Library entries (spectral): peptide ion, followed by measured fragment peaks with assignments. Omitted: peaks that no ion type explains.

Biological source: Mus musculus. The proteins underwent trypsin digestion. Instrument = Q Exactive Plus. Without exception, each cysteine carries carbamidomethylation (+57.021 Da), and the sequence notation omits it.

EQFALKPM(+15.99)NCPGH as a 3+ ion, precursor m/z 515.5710
110.07 = 472 = H immonium
120.08 = 999 = F immonium
156.08 = 500 = y1
240.10 = 447 = b2-H2O
258.11 = 125 = b2
310.15 = 300 = y3
387.17 = 226 = b3-H2O
414.66 = 246 = y7^2
478.71 = 237 = y8^2
570.77 = 139 = y10^2
764.31 = 457 = y7-CH4SO
828.31 = 527 = y7
Reliability: 95%

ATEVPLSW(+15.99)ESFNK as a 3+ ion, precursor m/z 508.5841
120.08 = 938 = F immonium
129.10 = 999 = y1-H2O
130.09 = 259 = y1-NH3
145.10 = 476 = a2
147.11 = 435 = y1
155.08 = 383 = b2-H2O
173.09 = 364 = b2
173.13 = 190 = int(LS-CO)
183.11 = 249 = int(LS-H2O)
183.15 = 601 = int(PL-CO)
189.09 = 511 = int(ES-CO)
197.13 = 227 = int(VP)
199.07 = 190 = int(ES-H2O)
201.12 = 766 = int(LS)
211.14 = 243 = int(PL)
217.08 = 313 = int(ES)
229.12 = 150 = int(EV)
231.10 = 175 = int(TE)
261.16 = 432 = y2
262.12 = 166 = int(FN)
280.16 = 371 = int(PLS-H2O)
284.12 = 704 = b3-H2O
290.11 = 213 = int(SW(+15.99))
298.18 = 169 = int(PLS)
302.13 = 539 = b3
312.15 = 221 = int(TEV-H2O)
330.17 = 135 = int(TEV)
332.12 = 157 = int(W(+15.99)E)
373.21 = 154 = a4
401.20 = 255 = b4
404.69 = 234 = y6-H2O^2
408.22 = 171 = y3
419.15 = 172 = int(SW(+15.99)E)
495.25 = 707 = y4
498.25 = 152 = b5
553.27 = 220 = y9-H2O^2
562.27 = 162 = y9^2
606.29 = 312 = y5-H2O
624.30 = 651 = y5
826.37 = 223 = y6
913.40 = 674 = y7
1026.48 = 156 = y8
1123.53 = 218 = y9
Reliability: 90%